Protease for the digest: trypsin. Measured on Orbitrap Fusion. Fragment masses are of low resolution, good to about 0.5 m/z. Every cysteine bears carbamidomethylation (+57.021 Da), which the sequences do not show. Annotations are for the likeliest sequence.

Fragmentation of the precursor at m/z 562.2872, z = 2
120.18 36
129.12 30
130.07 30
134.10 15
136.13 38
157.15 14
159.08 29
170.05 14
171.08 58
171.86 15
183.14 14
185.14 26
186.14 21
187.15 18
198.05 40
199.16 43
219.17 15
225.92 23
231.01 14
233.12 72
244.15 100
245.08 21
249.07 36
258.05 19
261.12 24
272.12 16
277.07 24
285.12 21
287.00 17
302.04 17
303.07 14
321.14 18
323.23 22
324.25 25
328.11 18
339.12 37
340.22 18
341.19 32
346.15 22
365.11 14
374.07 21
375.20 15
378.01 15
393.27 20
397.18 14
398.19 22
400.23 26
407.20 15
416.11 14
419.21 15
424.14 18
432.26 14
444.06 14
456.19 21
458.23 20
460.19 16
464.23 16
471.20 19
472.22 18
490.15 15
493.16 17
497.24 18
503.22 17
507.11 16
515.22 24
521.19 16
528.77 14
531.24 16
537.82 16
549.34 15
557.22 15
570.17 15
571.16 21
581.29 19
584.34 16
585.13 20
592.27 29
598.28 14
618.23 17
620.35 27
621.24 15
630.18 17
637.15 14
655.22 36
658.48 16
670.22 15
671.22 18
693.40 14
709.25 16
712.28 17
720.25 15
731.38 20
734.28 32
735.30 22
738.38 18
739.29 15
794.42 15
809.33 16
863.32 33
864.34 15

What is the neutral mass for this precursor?
1122.560 Da, where the mass equals 2 times (m/z − 1.00728).

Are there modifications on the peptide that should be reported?
No modifications to list.

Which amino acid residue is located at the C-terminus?
K = lysine.

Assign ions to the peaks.
244.15 is y2, 233.12 is a2, 339.12 is y3-H2O, 120.18 is imm. F, 863.32 is y7, 734.28 is y6, 261.12 is b2, 864.34 is y7 iso1

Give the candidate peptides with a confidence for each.
IFEFDDIPK
Estimated probability: 90%
Other contenders: none

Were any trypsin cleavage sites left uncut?
No missed sites.

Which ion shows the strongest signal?
m/z 244.15 represents y2, namely the last 2 residues (PK), charge 1+.